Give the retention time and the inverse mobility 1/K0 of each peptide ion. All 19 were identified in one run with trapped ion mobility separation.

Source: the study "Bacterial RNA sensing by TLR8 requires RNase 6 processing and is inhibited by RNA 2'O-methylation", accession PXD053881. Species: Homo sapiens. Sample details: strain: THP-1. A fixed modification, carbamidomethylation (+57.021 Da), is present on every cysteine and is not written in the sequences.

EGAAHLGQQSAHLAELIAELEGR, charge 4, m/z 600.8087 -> 1/K0 0.851, RT 81.7 min
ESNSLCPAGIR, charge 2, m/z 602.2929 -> 1/K0 0.893, RT 24.7 min
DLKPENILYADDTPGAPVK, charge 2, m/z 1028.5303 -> 1/K0 1.190, RT 64.4 min
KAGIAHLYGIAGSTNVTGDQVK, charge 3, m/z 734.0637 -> 1/K0 0.923, RT 41.9 min
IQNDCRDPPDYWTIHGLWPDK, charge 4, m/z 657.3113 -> 1/K0 0.909, RT 70.8 min
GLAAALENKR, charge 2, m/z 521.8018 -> 1/K0 0.897, RT 16.3 min
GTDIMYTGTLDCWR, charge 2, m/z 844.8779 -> 1/K0 1.055, RT 70.1 min
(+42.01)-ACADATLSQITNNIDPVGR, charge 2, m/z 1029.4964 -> 1/K0 1.169, RT 76.6 min
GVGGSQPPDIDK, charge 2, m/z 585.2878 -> 1/K0 0.875, RT 16.4 min
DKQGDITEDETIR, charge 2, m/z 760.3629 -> 1/K0 0.985, RT 18.8 min
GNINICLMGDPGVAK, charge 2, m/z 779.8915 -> 1/K0 1.016, RT 62.9 min
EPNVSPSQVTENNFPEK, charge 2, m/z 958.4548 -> 1/K0 1.111, RT 44.1 min
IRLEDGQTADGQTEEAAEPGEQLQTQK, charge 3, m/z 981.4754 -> 1/K0 1.003, RT 38.7 min
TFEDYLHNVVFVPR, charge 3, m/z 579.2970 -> 1/K0 0.810, RT 80.4 min
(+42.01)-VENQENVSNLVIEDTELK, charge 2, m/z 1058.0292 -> 1/K0 1.190, RT 76.3 min
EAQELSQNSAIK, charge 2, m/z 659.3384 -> 1/K0 0.924, RT 15.2 min
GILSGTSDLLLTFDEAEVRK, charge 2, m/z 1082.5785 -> 1/K0 1.294, RT 85.0 min
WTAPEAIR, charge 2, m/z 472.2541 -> 1/K0 0.808, RT 36.8 min
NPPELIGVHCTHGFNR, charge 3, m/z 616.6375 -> 1/K0 0.863, RT 33.7 min